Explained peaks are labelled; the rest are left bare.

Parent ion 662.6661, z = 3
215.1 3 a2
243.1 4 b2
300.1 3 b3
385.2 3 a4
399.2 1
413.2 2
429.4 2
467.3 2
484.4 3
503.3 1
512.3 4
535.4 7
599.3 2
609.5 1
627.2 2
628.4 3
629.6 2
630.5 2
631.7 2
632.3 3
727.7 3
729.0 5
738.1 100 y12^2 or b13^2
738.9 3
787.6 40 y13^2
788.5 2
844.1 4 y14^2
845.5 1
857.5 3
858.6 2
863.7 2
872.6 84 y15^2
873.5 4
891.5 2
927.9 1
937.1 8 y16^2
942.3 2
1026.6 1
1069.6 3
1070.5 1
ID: LEGLVPTQQEYESHVEK (0.99)
Explained intensity: 77%
Cleavages seen: 4 of 16
Precursor neutral mass: 1984.976 Da

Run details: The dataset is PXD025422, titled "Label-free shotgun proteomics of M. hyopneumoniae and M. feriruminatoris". Species in the dataset: Mesomycoplasma hyopneumoniae 232 and Mycoplasma feriruminatoris. Conditions of this sample: strain: 232; material: cells; medium: Hayflick medium without glucose with 0.5% sodium pyruvate; time: 48 h growth. Protease: trypsin. The mass spectrometer used was LTQ Orbitrap Velos, with CID as the fragmentation method. Fragment masses are of low resolution, good to about 0.5 m/z.